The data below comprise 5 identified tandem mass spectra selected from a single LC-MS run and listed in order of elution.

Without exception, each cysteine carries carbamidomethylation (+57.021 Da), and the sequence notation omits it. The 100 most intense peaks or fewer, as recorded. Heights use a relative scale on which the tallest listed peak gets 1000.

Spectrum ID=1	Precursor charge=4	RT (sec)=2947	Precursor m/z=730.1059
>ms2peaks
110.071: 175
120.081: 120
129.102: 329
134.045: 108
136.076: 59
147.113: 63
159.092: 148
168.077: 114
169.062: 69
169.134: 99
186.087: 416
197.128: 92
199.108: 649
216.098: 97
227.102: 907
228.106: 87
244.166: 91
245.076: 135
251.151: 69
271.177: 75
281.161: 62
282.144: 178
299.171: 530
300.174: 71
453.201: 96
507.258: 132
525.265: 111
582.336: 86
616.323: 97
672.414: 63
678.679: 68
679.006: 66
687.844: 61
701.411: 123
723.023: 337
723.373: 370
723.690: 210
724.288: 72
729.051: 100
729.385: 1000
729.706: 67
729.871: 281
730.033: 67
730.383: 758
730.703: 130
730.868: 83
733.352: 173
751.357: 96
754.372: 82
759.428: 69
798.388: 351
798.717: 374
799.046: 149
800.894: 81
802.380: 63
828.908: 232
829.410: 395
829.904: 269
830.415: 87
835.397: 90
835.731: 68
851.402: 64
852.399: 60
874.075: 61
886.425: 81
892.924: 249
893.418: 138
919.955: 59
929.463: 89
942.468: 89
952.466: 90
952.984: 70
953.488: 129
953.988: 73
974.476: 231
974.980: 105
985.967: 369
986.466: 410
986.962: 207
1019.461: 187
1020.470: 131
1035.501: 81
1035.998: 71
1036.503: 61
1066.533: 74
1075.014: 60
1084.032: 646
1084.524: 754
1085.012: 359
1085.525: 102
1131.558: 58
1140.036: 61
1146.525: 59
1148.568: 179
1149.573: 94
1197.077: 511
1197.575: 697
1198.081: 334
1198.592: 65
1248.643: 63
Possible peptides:
1) QGLPEPEPVWTEERLHPAKPYAEED - 99%
Peak labels:
  110.071 immonium H
  134.045 y1
  136.076 immonium Y
  159.092 immonium W
  168.077 b2-H2O
  169.062 b2-NH3
  169.134 PV-CO internal
  186.087 b2
  197.128 PV internal
  199.108 PE-CO internal
  227.102 PE internal
  228.106 PE internal 13C
  245.076 y2-H2O
  251.151 LH internal
  271.177 a3
  281.161 b3-H2O
  282.144 b3-NH3
  299.171 b3
  300.174 b3 13C
  453.201 y8-NH3^2
  507.258 b5-H2O
  525.265 b5
  723.023 y18^3
  723.373 a7
  733.352 b7-H2O
  751.357 b7
  798.388 y20^3
  798.717 y20^3 13C
  799.046 y20^3 13C2
  892.924 y15^2
  893.418 y15^2 13C
  929.463 b9-H2O
  985.967 y16^2
  986.466 y16^2 13C
  986.962 y16^2 13C2
  1019.461 y9
  1020.470 y9 13C
  1035.501 y17^2
  1035.998 y17^2 13C
  1036.503 y17^2 13C2
  1075.014 y18-H2O^2
  1084.032 y18^2
  1084.524 y18^2 13C
  1140.036 y19-NH3^2
  1148.568 y19^2
  1197.077 y20^2
  1197.575 y20^2 13C
  1198.081 y20^2 13C2
  1198.592 y20^2 13C3

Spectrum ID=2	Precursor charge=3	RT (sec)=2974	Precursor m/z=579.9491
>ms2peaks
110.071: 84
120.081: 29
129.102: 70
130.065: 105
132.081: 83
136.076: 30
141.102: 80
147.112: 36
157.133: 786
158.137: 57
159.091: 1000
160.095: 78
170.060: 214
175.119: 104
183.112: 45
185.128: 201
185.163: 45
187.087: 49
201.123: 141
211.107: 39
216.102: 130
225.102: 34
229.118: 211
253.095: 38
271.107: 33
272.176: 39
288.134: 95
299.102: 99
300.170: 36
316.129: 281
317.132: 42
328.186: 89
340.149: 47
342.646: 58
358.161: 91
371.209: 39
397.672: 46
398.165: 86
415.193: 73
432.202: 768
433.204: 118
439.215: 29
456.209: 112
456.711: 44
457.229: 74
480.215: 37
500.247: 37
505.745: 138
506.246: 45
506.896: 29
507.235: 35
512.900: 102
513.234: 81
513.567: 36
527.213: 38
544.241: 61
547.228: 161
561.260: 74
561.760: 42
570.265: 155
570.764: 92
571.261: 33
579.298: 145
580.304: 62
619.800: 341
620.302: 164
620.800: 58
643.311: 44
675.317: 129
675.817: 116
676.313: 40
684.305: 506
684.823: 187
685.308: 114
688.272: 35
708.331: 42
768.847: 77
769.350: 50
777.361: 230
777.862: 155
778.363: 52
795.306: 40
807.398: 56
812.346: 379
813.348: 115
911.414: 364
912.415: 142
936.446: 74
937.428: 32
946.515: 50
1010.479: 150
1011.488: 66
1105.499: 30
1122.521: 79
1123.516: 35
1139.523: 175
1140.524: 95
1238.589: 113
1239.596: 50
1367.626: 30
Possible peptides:
1) ALWEVEVVQHDPCR - 99%
Peak labels:
  110.071 immonium H
  157.133 a2
  158.137 a2 13C
  159.091 immonium W
  160.095 immonium W 13C
  175.119 y1
  185.128 b2
  201.123 EV-CO internal
  211.107 EV-H2O internal
  229.118 EV internal
  253.095 HD internal
  272.176 LW-CO internal
  288.134 WE-CO internal
  300.170 LW internal
  316.129 WE internal
  317.132 WE internal 13C
  328.186 VEV internal
  340.149 EVE-H2O internal
  342.646 y5^2
  358.161 EVE internal
  371.209 b3
  397.672 y6-H2O^2
  398.165 y6-NH3^2
  432.202 y3
  433.204 y3 13C
  456.209 y7^2
  456.711 y7^2 13C
  457.229 EVEV internal
  500.247 b4
  505.745 y8^2
  506.246 y8^2 13C
  544.241 WEVE internal
  547.228 y4
  561.260 y9-H2O^2
  561.760 y9-H2O^2 13C
  570.265 y9^2
  570.764 y9^2 13C
  571.261 y9^2 13C2
  619.800 y10^2
  620.302 y10^2 13C
  620.800 y10^2 13C2
  675.317 y11-H2O^2
  675.817 y11-H2O^2 13C
  676.313 y11-H2O^2 13C2
  768.847 y12-NH3^2
  769.350 y12-NH3^2 13C
  777.361 y12^2
  777.862 y12^2 13C
  778.363 y12^2 13C2
  812.346 y6
  813.348 y6 13C
  911.414 y7
  912.415 y7 13C
  1010.479 y8
  1011.488 y8 13C
  1139.523 y9
  1140.524 y9 13C
  1238.589 y10
  1239.596 y10 13C
  1367.626 y11

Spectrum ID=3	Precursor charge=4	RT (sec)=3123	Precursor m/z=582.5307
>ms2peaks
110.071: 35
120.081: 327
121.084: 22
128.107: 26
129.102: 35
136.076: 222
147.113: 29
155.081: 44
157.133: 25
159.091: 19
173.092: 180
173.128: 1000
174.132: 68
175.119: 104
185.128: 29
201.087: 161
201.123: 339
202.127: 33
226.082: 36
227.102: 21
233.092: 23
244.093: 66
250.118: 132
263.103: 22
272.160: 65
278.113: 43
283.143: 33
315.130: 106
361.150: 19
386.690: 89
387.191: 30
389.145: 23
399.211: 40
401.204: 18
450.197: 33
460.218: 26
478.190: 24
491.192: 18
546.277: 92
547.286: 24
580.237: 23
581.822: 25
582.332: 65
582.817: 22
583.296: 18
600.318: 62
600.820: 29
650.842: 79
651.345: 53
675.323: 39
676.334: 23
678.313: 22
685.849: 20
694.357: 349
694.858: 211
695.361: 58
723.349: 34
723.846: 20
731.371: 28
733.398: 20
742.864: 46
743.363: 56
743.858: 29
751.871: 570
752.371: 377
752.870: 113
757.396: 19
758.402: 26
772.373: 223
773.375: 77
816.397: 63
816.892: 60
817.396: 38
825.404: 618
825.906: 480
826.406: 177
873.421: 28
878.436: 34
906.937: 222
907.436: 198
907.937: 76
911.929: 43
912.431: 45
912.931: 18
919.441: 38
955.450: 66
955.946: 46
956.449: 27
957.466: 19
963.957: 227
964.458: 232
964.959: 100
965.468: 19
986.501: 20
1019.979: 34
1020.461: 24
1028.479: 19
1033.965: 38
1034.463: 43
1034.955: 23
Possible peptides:
1) SLAENYFDSTGRLTPEFSHR - 99%
Peak labels:
  110.071 immonium H
  120.081 immonium F
  121.084 immonium F 13C
  136.076 immonium Y
  157.133 LA-CO internal
  173.092 AE-CO internal
  173.128 a2
  174.132 a2 13C
  175.119 y1
  185.128 LA internal
  201.087 AE internal
  201.123 b2
  202.127 b2 13C
  226.082 EN-H2O internal
  227.102 PE internal
  244.093 EN internal
  250.118 NY-CO internal
  263.103 FD internal
  272.160 b3
  278.113 NY internal
  315.130 AEN internal
  386.690 y6^2
  387.191 y6^2 13C
  399.211 y3
  401.204 b4
  478.190 AENY internal
  546.277 y4
  547.286 y4 13C
  600.318 y10^2
  600.820 y10^2 13C
  650.842 y11^2
  651.345 y11^2 13C
  675.323 y5
  678.313 b6
  685.849 y12-NH3^2
  694.357 y12^2
  694.858 y12^2 13C
  695.361 y12^2 13C2
  742.864 y13-H2O^2
  743.363 y13-NH3^2
  743.858 y13-NH3^2 13C
  751.871 y13^2
  752.371 y13^2 13C
  752.870 y13^2 13C2
  772.373 y6
  773.375 y6 13C
  816.397 y14-H2O^2
  816.892 y14-H2O^2 13C
  817.396 y14-H2O^2 13C2
  825.404 y14^2
  825.906 y14^2 13C
  826.406 y14^2 13C2
  873.421 y7
  906.937 y15^2
  907.436 y15^2 13C
  907.937 y15^2 13C2
  955.450 y16-NH3^2
  955.946 y16-NH3^2 13C
  956.449 y16-NH3^2 13C2
  963.957 y16^2
  964.458 y16^2 13C
  964.959 y16^2 13C2
  965.468 y16^2 13C3
  986.501 y8
  1028.479 y17^2

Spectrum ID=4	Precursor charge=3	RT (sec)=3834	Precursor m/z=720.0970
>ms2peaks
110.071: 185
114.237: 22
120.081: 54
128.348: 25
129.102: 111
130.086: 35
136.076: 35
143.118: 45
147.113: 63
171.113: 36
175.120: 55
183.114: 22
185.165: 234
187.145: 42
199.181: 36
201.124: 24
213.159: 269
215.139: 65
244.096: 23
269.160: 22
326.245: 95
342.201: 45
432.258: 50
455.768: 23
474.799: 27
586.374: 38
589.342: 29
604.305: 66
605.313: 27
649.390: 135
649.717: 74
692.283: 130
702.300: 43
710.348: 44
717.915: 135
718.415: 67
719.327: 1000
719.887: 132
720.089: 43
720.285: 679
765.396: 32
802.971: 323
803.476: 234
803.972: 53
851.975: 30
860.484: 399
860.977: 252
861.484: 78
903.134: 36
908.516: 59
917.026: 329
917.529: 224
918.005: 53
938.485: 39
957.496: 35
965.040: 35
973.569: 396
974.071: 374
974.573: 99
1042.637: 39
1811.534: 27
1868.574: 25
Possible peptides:
1) LVLLDGIHRVNAGTLAVLQR - 90%
Peak labels:
  110.071 immonium H
  143.118 GI-CO internal
  171.113 GI internal
  175.120 y1
  185.165 a2
  187.145 TL-CO internal
  213.159 b2
  215.139 TL internal
  326.245 b3
  342.201 LLD internal
  586.374 y5
  649.390 y12^2
  717.915 y13^2
  718.415 y13^2 13C
  802.971 y15^2
  803.476 y15^2 13C
  803.972 y15^2 13C2
  851.975 y16-NH3^2
  860.484 y16^2
  908.516 y17-NH3^2
  917.026 y17^2
  917.529 y17^2 13C
  973.569 y18^2
  974.071 y18^2 13C
  974.573 y18^2 13C2

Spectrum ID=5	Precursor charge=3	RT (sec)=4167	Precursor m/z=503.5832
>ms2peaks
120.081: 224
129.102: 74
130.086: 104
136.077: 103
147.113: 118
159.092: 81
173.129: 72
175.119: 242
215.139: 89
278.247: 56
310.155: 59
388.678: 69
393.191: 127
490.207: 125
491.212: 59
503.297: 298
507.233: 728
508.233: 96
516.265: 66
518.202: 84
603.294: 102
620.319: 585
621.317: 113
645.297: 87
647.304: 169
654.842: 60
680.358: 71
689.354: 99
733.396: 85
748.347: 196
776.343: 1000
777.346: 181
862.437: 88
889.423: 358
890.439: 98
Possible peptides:
1) MDRLMEILNSMR - 99%
Peak labels:
  175.119 y1
  388.678 b6^2
  393.191 y3
  490.207 y4-NH3
  491.212 y4-NH3 13C
  507.233 y4
  508.233 y4 13C
  516.265 b4
  603.294 y5-NH3
  620.319 y5
  621.317 y5 13C
  647.304 b5
  680.358 y11-H2O^2
  689.354 y11^2
  733.396 y6
  748.347 a6
  776.343 b6
  777.346 b6 13C
  862.437 y7
  889.423 b7

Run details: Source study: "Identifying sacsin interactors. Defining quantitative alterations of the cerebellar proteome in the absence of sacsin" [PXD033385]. The study covers Homo sapiens and Mus musculus. Conditions of this sample: strain: C57BL/6; material: cerebellum; genotype: wild type; extract: whole tissue lysate (8 M urea); method: Orbitrap Exploris 480. Digested with trypsin. Method used for fragmentation: HCD.